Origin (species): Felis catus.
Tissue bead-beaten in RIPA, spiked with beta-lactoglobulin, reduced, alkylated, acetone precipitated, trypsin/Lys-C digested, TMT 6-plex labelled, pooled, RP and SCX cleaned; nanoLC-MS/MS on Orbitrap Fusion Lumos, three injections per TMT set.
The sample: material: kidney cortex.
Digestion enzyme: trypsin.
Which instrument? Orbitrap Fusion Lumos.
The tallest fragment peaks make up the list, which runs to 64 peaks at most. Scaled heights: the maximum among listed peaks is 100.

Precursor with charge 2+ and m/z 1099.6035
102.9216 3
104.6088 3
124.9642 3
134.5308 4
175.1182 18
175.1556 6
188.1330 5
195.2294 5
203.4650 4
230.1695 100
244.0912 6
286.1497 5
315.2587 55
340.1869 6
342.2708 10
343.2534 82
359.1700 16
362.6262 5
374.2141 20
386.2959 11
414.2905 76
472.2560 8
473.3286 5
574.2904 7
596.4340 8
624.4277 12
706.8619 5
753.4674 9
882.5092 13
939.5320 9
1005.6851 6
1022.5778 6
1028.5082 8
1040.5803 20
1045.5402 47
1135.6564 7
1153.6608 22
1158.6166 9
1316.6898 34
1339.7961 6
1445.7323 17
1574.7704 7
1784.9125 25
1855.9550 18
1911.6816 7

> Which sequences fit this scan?
1) (+229.16)-IAPLEEGTLPFNLAEAQR (confident)

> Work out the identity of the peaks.
y1 175.1182, y3 374.2141, y5 574.2904, y9 1045.5402, y10 1158.6166, y12 1316.6898, y13 1445.7323, y14 1574.7704, y16 1784.9125, y17 1855.9550, b1 343.2534, b2 414.2905, b4 624.4277, b5 753.4674, b6 882.5092, b7 939.5320, b8 1040.5803, b9 1153.6608, y2-NH3 286.1497, y9-NH3 1028.5082, b8-H2O 1022.5778, b9-H2O 1135.6564, a1 315.2587, a2 386.2959, a4 596.4340, internal-PLE 340.1869, internal-PFN 359.1700, internal-LPFN 472.2560, tag ion 230.1695

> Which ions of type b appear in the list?
b1, b2, b4, b5, b6, b7, b8 and b9.

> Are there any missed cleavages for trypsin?
The peptide contains none.

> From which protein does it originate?
EF-hand domain-containing protein (SLC25A13, A0ABI7WB65), residues 309 to 326.